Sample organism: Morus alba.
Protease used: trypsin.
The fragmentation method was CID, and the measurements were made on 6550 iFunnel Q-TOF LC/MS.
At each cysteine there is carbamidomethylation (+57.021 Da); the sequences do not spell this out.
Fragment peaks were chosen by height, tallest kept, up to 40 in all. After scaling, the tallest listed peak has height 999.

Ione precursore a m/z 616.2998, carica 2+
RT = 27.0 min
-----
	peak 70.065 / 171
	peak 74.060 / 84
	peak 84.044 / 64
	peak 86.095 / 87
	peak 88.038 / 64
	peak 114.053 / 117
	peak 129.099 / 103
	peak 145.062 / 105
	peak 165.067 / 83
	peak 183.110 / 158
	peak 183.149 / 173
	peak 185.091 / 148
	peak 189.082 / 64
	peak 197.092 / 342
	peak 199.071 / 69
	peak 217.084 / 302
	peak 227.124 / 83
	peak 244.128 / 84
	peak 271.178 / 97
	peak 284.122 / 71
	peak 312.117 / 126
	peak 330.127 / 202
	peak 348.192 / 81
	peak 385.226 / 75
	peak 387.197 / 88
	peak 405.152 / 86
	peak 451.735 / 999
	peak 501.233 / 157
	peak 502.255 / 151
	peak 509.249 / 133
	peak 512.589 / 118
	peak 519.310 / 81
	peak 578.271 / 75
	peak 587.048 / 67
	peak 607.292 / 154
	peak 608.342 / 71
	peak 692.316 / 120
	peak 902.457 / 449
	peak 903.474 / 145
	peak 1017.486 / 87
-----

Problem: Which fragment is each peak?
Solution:
y3 +SNK	348.192
y5 +TE	578.271
y6 +N	692.316
y8 +PI	902.457
y8^2	451.735
y9 +D	1017.486
y9^2	509.249
b1 +(+42.01)-A	114.053
b3 +TD	330.127
y2-NH3	244.128
b2-H2O	197.092
b3-H2O	312.117
parent-H2O^2	607.292
int. TD-H2O	199.071
int. TD	217.084
P immonium	70.065
T immonium	74.060
E-H2O immonium	84.044
L/I immonium	86.095
D immonium	88.038

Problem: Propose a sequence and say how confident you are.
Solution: {"(+42.01)-ATDPINTESNK": "90%"}

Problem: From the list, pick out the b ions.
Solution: b1 and b3.